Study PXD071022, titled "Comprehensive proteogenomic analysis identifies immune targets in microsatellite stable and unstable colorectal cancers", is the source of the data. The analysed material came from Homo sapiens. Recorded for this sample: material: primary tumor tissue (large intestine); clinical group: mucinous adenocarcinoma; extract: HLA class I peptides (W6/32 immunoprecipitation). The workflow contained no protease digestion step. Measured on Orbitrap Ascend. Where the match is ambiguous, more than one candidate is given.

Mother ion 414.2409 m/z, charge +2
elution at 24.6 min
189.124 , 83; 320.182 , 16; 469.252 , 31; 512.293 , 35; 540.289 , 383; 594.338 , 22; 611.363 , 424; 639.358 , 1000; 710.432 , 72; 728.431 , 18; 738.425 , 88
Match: RPSAGAVVA
Posterior probability: 0.80
Close rivals: SRPGAAVLG (prob. 0.15)
Peak identities for the leading candidate:
y2	189.124
b7++	320.182
b5	469.252
a6	512.293
b6	540.289
a7	611.363
b7	639.358
a8	710.432
b8	738.425